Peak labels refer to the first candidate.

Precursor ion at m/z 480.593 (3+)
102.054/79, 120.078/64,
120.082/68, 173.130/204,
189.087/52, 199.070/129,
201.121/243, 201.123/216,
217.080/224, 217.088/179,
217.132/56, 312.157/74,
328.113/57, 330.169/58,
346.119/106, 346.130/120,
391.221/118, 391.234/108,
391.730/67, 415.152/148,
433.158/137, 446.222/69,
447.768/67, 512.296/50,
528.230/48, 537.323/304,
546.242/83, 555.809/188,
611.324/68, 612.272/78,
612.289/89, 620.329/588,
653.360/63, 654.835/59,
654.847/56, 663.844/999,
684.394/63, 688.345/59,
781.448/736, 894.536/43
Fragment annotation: 102.054 is immonium E, 120.082 is immonium F, 173.130 is a2, 189.087 is internal SE-CO, 199.070 is internal SE-H2O, 201.123 is b2, 217.080 is internal SE, 312.157 is b3-H2O, 328.113 is internal ESE-H2O, 330.169 is b3, 346.130 is internal ESE, 391.221 is y6^2+, 391.730 is y6^2+ isotope, 433.158 is internal SESE, 447.768 is y7^2+, 512.296 is y8^2+, 528.230 is b5-H2O, 537.323 is y4, 546.242 is b5, 555.809 is y9^2+, 611.324 is y10-H2O^2+, 620.329 is y10^2+, 654.835 is y11-H2O^2+, 663.844 is y11^2+, 684.394 is y5, 781.448 is y6, 894.536 is y7
Shortlist:
- ISESEIPFPHRK	95%
- ISESELPFPHRK	5%
The I/L forms fit the peaks equally well.
Modified residues: none | Chemical formula: C65H102N18O19 | Theoretical neutral mass: 1438.7569 Da | Matched intensity: 79% | Bonds covered: 8 of 11 | Measured neutral mass: 1438.757 Da | Order not shown by the fragments: P9-K12

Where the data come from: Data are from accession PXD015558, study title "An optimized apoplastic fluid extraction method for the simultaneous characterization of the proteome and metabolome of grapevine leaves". This sample is of Vitis vinifera origin. Sample details: material: leaf apoplastic fluid; extract: apoplastic proteins, methanol/ammonium acetate precipitated, in-gel trypsin digest. Peptides were generated by digestion with trypsin. Which instrument? TripleTOF 6600.